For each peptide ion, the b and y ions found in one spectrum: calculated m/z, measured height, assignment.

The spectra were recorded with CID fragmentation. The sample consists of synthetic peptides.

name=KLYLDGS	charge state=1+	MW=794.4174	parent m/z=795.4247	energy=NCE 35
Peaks
[242.186, 0.030] = b2
[278.098, 0.010] = y3
[391.182, 0.030] = y4
[405.250, 0.100] = b3
[518.334, 0.380] = b4
[554.246, 0.180] = y5
[633.361, 1.000] = b5
[667.330, 0.110] = y6
[690.382, 0.200] = b6

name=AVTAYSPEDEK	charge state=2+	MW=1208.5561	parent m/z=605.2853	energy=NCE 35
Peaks
[272.160, 0.110] = b3
[276.155, 0.050] = y2
[343.198, 0.140] = b4
[391.182, 0.030] = y3
[434.190, 0.020] = y7^2
[506.261, 0.410] = b5
[520.225, 0.990] = y4
[569.767, 0.020] = y10^2
[593.293, 0.150] = b6
[617.278, 0.320] = y5
[704.310, 1.000] = y6
[819.388, 0.030] = b8
[867.373, 0.990] = y7
[934.415, 0.060] = b9
[938.410, 0.300] = y8
[1039.458, 0.620] = y9
[1063.458, 0.030] = b10

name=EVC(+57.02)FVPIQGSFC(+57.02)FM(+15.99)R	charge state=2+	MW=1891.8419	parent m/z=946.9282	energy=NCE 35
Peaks
[389.149, 0.020] = b3
[536.217, 0.080] = b4
[629.253, 0.040] = y4
[629.789, 0.010] = y10^2
[635.286, 0.160] = b5
[679.323, 0.010] = y11^2
[776.322, 0.020] = y5
[832.873, 0.060] = y13^2
[845.423, 0.020] = b7
[863.354, 0.020] = y6
[920.375, 0.090] = y7
[973.481, 0.030] = b8
[1048.434, 0.070] = y8
[1258.571, 1.000] = y10
[1264.603, 0.010] = b11
[1357.639, 0.050] = y11
[1504.708, 0.030] = y12

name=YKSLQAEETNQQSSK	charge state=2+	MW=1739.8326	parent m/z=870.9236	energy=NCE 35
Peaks
[292.166, 0.170] = b2
[321.177, 0.100] = y3
[379.198, 0.070] = b3
[449.235, 0.090] = y4
[475.235, 0.030] = b8^2
[492.282, 0.090] = b4
[561.257, 0.030] = y10^2
[577.294, 0.070] = y5
[620.340, 0.160] = b5
[646.810, 0.020] = b11^2
[681.828, 0.010] = y12^2
[691.337, 0.410] = y6
[710.839, 0.010] = b12^2
[725.344, 0.010] = y13^2
[754.355, 0.020] = b13^2
[789.392, 0.230] = y14^2
[792.385, 0.470] = y7
[797.871, 0.050] = b14^2
[820.420, 0.220] = b7
[921.427, 0.540] = y8
[949.463, 0.190] = b8
[1050.510, 0.740] = b9
[1121.507, 1.000] = y10
[1164.553, 0.090] = b10
[1249.566, 0.380] = y11
[1292.612, 0.120] = b11
[1362.650, 0.250] = y12
[1420.670, 0.140] = b12
[1449.682, 0.750] = y13
[1507.702, 0.060] = b13
[1577.777, 0.020] = y14
[1594.734, 0.020] = b14